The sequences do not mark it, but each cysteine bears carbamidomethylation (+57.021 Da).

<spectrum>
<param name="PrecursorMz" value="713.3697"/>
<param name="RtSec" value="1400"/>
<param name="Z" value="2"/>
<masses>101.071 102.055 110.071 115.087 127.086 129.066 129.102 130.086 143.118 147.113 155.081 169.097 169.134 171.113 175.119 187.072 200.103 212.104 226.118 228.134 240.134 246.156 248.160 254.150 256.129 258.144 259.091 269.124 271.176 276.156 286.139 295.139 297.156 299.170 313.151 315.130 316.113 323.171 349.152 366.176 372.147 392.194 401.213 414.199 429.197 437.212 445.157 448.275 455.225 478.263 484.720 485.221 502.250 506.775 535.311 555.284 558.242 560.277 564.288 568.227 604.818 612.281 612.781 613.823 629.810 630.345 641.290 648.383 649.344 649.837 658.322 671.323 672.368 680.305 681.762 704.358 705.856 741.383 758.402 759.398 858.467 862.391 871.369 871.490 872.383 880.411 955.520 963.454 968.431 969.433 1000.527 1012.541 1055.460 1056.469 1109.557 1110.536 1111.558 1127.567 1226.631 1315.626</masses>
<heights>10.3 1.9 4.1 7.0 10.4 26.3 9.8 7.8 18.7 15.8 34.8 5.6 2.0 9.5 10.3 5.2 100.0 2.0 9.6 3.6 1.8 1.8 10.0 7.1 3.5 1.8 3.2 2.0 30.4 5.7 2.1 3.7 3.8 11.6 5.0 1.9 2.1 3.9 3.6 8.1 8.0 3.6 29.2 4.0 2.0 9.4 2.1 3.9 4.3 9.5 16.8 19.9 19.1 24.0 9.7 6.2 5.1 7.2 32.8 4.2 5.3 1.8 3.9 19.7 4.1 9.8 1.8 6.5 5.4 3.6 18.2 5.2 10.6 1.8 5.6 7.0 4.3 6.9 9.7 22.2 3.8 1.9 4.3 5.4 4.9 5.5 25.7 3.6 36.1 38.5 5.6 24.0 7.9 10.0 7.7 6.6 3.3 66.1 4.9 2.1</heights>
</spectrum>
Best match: GAAVN(deam)GPVSHSSLTK
P(correct): 0.99
Lower-ranked matches: -
Formula: C60H100N18O22
Precursor error: -0.8 ppm
Explained intensity: 59%
Bonds covered: 12 of 14
Source protein: Zinc finger protein 644 (ZNF644, Q9H582)
Position in protein: 113-127
Taxon: Homo sapiens
Measured neutral mass: 1424.725 Da
Residues the ladder does not order: G1-A2, S12-L13
Peak identities: 101.071 a(2) | 110.071 imm(H) | 127.086 internal-GP-28 | 129.066 b(2) | 129.102 y(1)-18 | 130.086 y(1)-17 | 143.118 internal-AV-28 | 147.113 y(1) | 155.081 internal-GP | 171.113 internal-AV | 200.103 b(3) | 248.160 y(2) | 254.150 internal-GPV | 271.176 a(4) | 286.139 internal-AVN(deam) | 299.170 b(4) | 414.199 b(5) | 437.212 b(10)-18(2+) | 448.275 y(4) | 478.263 y(9)(2+) | 506.775 y(10)(2+) | 535.311 y(5) | 555.284 y(11)-18(2+) | 564.288 y(11)(2+) | 604.818 y(12)-18(2+) | 613.823 y(12)(2+) | 649.344 y(13)(2+) | 672.368 y(6) | 704.358 parent-18(2+) | 741.383 y(7)-18 | 759.398 y(7) | 858.467 y(8) | 955.520 y(9) | 1012.541 y(10) | 1109.557 y(11)-18 | 1110.536 y(11)-17 | 1127.567 y(11) | 1226.631 y(12)
Probable co-eluting peptide: AAGPASPPEEDPER, 2+, precursor 711.83. Ions: 175.119 y(1) | 297.156 b(4) | 401.213 y(3) | 455.225 b(6) | 968.431 y(8) | 1055.460 y(9)

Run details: Sample source (organism): Homo sapiens. Sample conditions: method: label-free. Peptides were generated by digestion with trypsin. How were the ions fragmented? By HCD.